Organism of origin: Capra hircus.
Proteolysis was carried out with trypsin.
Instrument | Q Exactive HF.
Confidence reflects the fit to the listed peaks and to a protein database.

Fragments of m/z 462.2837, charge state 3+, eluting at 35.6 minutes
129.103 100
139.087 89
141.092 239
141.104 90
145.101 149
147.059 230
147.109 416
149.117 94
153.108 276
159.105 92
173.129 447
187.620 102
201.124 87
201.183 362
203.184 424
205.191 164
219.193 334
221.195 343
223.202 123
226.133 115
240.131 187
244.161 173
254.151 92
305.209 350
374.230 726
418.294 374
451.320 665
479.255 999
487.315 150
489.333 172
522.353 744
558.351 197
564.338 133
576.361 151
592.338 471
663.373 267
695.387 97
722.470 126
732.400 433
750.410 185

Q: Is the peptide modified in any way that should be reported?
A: Yes. The peptide carries the following: an iTRAQ 8-plex tag on the N-terminus, propionamide on C1 and an iTRAQ 8-plex tag on K7.

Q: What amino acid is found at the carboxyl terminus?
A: K = lysine.

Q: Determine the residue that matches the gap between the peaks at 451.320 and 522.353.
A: The separation is 71.033, consistent with alanine (A) at residue mass 71.037.

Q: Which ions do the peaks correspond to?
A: 451.320 [y(1) +K(+304.21)], 522.353 [y(2) +A], 722.470 [y(4) +SI], 479.255 [b(1) +(+304.21)-C(+71.04)], 592.338 [b(2) +L], 663.373 [b(3) +A], 750.410 [b(4) +S], 732.400 [b(4)-18], 564.338 [a(2)], 305.209 [cleaved tag]

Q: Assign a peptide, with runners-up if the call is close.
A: (+304.21)-C(+71.04)LASIAK(+304.21) (90%)

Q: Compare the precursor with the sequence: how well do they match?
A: Calculation gives m/z 462.2863, hence an error of -5.5 ppm.

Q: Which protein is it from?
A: Serotransferrin (TF, Q29443, Bos taurus), residues 663 to 669; it is shared, with other genes numbering 3.

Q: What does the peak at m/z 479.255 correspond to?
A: The signal at m/z 479.255 is annotated b(1): the first residue (C), charge 1+.